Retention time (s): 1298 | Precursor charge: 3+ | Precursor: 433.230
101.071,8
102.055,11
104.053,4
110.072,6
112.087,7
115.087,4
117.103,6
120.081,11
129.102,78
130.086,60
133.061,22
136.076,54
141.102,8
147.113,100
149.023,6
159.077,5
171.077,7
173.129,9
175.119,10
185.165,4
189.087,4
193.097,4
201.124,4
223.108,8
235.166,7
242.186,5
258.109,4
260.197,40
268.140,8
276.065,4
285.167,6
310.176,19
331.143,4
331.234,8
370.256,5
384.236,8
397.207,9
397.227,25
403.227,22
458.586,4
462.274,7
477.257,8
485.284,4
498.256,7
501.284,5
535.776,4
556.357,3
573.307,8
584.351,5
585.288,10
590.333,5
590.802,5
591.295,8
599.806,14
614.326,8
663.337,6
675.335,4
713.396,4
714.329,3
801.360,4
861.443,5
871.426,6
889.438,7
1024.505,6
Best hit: VQRLSESTSYK
Estimated confidence: 99%
Alternatives: -
Molecular formula: C55H92N16O20; Monoisotopic mass: 1296.6674 Da; Bonds covered: 10 of 10; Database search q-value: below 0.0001; Protein: Fibronectin type-III domain-containing protein 3A (Fndc3a, Q8BX90); Protein positions: 1010-1020; Order not shown by the fragments: none
Fragment ions: 101.071 (immonium Q) | 102.055 (immonium E) | 112.087 (immonium R-NH3) | 129.102 (y1-H2O+) | 130.086 (y1-NH3+) | 136.076 (immonium Y) | 147.113 (y1+) | 171.077 (internal ST-H2O) | 173.129 (internal LS-CO) | 189.087 (internal ST) | 201.124 (internal LS) | 285.167 (internal QR) | 310.176 (y2+) | 384.236 (b3+) | 397.207 (y3+) | 485.284 (internal QRLS) | 498.256 (y4+) | 535.776 (y9++) | 556.357 (a5+) | 584.351 (b5+) | 585.288 (y5+) | 590.802 (y10-H2O++) | 591.295 (y10-NH3++) | 599.806 (y10++) | 713.396 (b6+) | 714.329 (y6+) | 801.360 (y7+)

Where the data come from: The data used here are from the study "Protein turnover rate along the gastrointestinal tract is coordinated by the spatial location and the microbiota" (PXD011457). Source species: Mus musculus. Experimental condition: fraction: SAX fraction pH 11. Proteolysis was carried out with trypsin. Fragmentation was carried out by HCD.